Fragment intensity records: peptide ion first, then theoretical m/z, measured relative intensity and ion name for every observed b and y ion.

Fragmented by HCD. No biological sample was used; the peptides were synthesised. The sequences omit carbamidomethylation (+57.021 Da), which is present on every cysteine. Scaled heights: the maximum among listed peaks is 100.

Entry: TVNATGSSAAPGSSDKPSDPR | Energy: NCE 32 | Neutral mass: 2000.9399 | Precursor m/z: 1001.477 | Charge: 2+
175.119 : 4 <y1> / 201.123 : 2 <b2> / 272.172 : 100 <y2> / 315.166 : 5 <b3> / 386.203 : 3 <b4>
487.251 : 1 <b5> / 571.283 : 6 <y5> / 631.305 : 1 <b7> / 699.378 : 5 <y6> / 860.411 : 1 <b10>
901.437 : 2 <y8> / 1014.485 : 1 <b12> / 1142.544 : 17 <y11> / 1213.581 : 4 <y12> / 1284.618 : 2 <y13>
1371.650 : 2 <y14> / 1458.682 : 1 <y15> / 1515.703 : 2 <y16> / 1616.751 : 1 <y17> / 1730.783 : 10 <b19>
END

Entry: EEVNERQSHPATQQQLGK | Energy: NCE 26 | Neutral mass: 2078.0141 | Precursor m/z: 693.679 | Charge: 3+
204.134 : 25 <y2> / 485.769 : 100 <y9 2+> / 555.252 : 62 <b9 2+> / 802.442 : 12 <y7> / 817.880 : 12 <b14 2+>
881.909 : 25 <b15 2+> / 938.451 : 25 <b16 2+> / 966.962 : 12 <b17 2+> / 970.532 : 62 <y9> / 1109.497 : 50 <b9>
END

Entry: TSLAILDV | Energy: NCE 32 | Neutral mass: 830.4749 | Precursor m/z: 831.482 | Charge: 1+
189.087 : 6 <b2> / 233.113 : 7 <y2> / 302.171 : 42 <b3> / 346.197 : 6 <y3> / 373.208 : 100 <b4>
459.281 : 3 <y4> / 486.292 : 31 <b5> / 599.376 : 4 <b6> / 714.403 : 2 <b7>
END

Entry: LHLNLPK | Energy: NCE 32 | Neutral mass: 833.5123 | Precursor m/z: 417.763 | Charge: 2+
147.113 : 18 <y1> / 244.166 : 98 <y2> / 251.150 : 76 <b2> / 357.250 : 10 <y3> / 361.221 : 100 <y6 2+>
364.234 : 13 <b3> / 471.293 : 12 <y4> / 478.277 : 55 <b4> / 584.377 : 48 <y5> / 591.361 : 16 <b5>
721.436 : 10 <y6>
END

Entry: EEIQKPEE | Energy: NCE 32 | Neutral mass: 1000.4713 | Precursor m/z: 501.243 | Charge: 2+
148.060 : 23 <y1> / 259.092 : 40 <b2> / 372.200 : 12 <y6 2+> / 374.156 : 100 <y3> / 502.251 : 81 <y4>
630.309 : 42 <y5> / 743.393 : 21 <y6>
END

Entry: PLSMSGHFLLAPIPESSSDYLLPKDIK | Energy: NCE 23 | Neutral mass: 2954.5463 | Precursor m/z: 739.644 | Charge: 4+
147.113 : 3 <y1> / 211.144 : 22 <b2> / 260.197 : 29 <y2> / 298.176 : 3 <b3> / 355.668 : 6 <b7 2+>
429.202 : 18 <b8 2+> / 485.744 : 31 <b9 2+> / 495.305 : 2 <y8 2+> / 531.279 : 19 <y14 3+> / 542.286 : 35 <b10 2+>
577.805 : 50 <b11 2+> / 600.372 : 17 <y5> / 601.324 : 13 <y16 3+> / 625.003 : 5 <y17 3+> / 626.331 : 22 <b12 2+>
682.873 : 15 <b13 2+> / 683.367 : 17 <y12 2+> / 710.329 : 4 <b7> / 713.456 : 7 <y6> / 731.400 : 1 <b14 2+>
747.888 : 1 <y13 2+> / 796.414 : 100 <y14 2+> / 826.540 : 3 <y7> / 839.437 : 1 <b16 2+> / 852.956 : 3 <y15 2+>
857.397 : 3 <b8> / 886.800 : 2 <y24 3+> / 899.460 : 3 <b25 3+> / 901.483 : 70 <y16 2+> / 915.810 : 21 <y25 3+>
937.001 : 19 <y17 2+> / 953.505 : 5 <y26 3+> / 970.482 : 6 <b9> / 983.983 : 2 <b19 2+> / 989.603 : 2 <y8>
993.543 : 11 <y18 2+> / 1050.085 : 3 <y19 2+> / 1065.514 : 2 <b20 2+> / 1083.566 : 7 <b10> / 1123.620 : 2 <y20 2+>
1154.603 : 23 <b11> / 1191.662 : 1 <y10> / 1364.740 : 7 <b13> / 1365.726 : 6 <y12> / 1591.821 : 4 <y14>
END

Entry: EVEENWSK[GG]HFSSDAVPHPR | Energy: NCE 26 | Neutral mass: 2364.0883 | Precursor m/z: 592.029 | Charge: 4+
175.119 : 3 <y1> / 229.118 : 11 <b2> / 253.645 : 53 <y4 2+> / 272.172 : 13 <y2> / 303.180 : 3 <y5 2+>
338.698 : 4 <y6 2+> / 358.161 : 3 <b3> / 409.231 : 7 <y3> / 439.728 : 2 <y8 2+> / 497.920 : 2 <y12 3+>
506.283 : 100 <y4> / 526.931 : 6 <y13 3+> / 556.778 : 2 <y10 2+> / 588.957 : 10 <y14 3+> / 605.352 : 5 <y5>
625.307 : 6 <y11 2+> / 626.971 : 12 <y15 3+> / 669.986 : 12 <y16 3+> / 713.000 : 27 <y17 3+> / 746.376 : 5 <y12 2+>
789.892 : 8 <y13 2+> / 878.448 : 3 <y8> / 880.879 : 11 <b14 2+> / 882.932 : 4 <y14 2+> / 930.413 : 4 <b15 2+>
939.953 : 3 <y15 2+> / 965.480 : 4 <y9>
END

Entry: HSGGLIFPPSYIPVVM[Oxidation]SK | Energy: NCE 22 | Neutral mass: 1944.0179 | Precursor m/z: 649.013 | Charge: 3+
147.113 : 5 <y1> / 338.689 : 15 <y6 2+> / 356.692 : 5 <b7 2+> / 395.231 : 3 <y7 2+> / 405.219 : 8 <b8 2+>
452.225 : 3 <b5> / 497.261 : 5 <b10 2+> / 565.309 : 22 <b6> / 578.793 : 9 <b11 2+> / 617.331 : 100 <y11 2+>
635.335 : 3 <b12 2+> / 676.370 : 61 <y6> / 690.865 : 7 <y12 2+> / 712.378 : 75 <b7> / 789.454 : 5 <y7>
952.517 : 5 <y8> / 993.515 : 5 <b10> / 1039.549 : 5 <y9> / 1136.602 : 15 <y10> / 1156.579 : 12 <b11>
1233.655 : 6 <y11> / 1269.663 : 7 <b12>
END

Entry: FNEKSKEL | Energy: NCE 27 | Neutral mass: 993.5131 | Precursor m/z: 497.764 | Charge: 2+
132.102 : 28 <y1> / 261.145 : 12 <y2> / 262.119 : 66 <b2> / 367.695 : 7 <b6 2+> / 389.239 : 9 <y3>
391.161 : 20 <b3> / 424.230 : 63 <y7 2+> / 432.217 : 100 <b7 2+> / 476.271 : 27 <y4> / 519.256 : 11 <b4>
604.366 : 50 <y5> / 606.288 : 12 <b5> / 733.409 : 95 <y6> / 734.383 : 51 <b6> / 847.452 : 49 <y7>
863.426 : 24 <b7>
END

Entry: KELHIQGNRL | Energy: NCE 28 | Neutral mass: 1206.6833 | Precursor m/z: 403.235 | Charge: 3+
132.102 : 2 <y1> / 254.648 : 7 <b4 2+> / 288.203 : 1 <y2> / 294.167 : 4 <y5 2+> / 311.190 : 4 <b5 2+>
350.709 : 6 <y6 2+> / 371.229 : 2 <b3> / 375.219 : 3 <b6 2+> / 402.246 : 3 <y3> / 419.238 : 45 <y7 2+>
459.267 : 70 <y4> / 475.780 : 19 <y8 2+> / 508.288 : 42 <b4> / 540.301 : 49 <y9 2+> / 587.326 : 100 <y5>
621.372 : 4 <b5> / 700.410 : 34 <y6> / 837.469 : 5 <y7>
END

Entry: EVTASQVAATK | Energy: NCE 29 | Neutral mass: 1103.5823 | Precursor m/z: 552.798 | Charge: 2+
147.113 : 7 <y1> / 229.118 : 30 <b2> / 248.160 : 13 <y2> / 319.198 : 19 <y3> / 330.166 : 7 <b3>
352.701 : 4 <y7 2+> / 390.235 : 29 <y4> / 401.203 : 2 <b4> / 438.743 : 12 <y9 2+> / 489.303 : 24 <y5>
617.362 : 24 <y6> / 704.394 : 100 <y7> / 775.431 : 48 <y8> / 876.479 : 99 <y9>
END

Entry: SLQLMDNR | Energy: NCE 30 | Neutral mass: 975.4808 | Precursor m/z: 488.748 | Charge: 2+
175.119 : 9 <y1> / 201.123 : 53 <b2> / 268.118 : 9 <y4 2+> / 289.162 : 77 <y2> / 329.182 : 23 <b3>
388.690 : 2 <y6 2+> / 404.189 : 34 <y3> / 442.266 : 4 <b4> / 535.229 : 72 <y4> / 648.313 : 100 <y5>
776.372 : 86 <y6>
END

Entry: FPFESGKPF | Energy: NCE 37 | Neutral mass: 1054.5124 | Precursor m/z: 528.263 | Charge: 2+
166.086 : 8 <y1> / 245.128 : 49 <b2> / 263.139 : 100 <y2> / 391.234 : 5 <y3> / 392.197 : 5 <b3>
445.724 : 4 <b8 2+> / 448.255 : 5 <y4> / 454.729 : 27 <y8 2+> / 521.239 : 5 <b4> / 535.287 : 18 <y5>
608.271 : 2 <b5> / 664.330 : 23 <y6> / 793.388 : 6 <b7> / 811.398 : 28 <y7> / 908.451 : 5 <y8>
END

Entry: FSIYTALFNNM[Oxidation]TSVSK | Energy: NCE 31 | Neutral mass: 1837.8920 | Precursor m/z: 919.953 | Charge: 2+
147.113 : 9 <y1> / 234.145 : 47 <y2> / 235.108 : 31 <b2> / 333.213 : 12 <y3> / 348.192 : 19 <b3>
420.245 : 18 <y4> / 511.255 : 5 <b4> / 521.293 : 23 <y5> / 578.787 : 4 <y10 2+> / 612.303 : 4 <b5>
668.328 : 12 <y6> / 683.340 : 7 <b6> / 746.361 : 2 <y13 2+> / 782.371 : 24 <y7> / 796.424 : 5 <b7>
896.414 : 55 <y8> / 1043.483 : 100 <y9> / 1156.567 : 59 <y10> / 1227.604 : 51 <y11> / 1328.651 : 50 <y12>
1491.715 : 22 <y13> / 1604.799 : 3 <y14>
END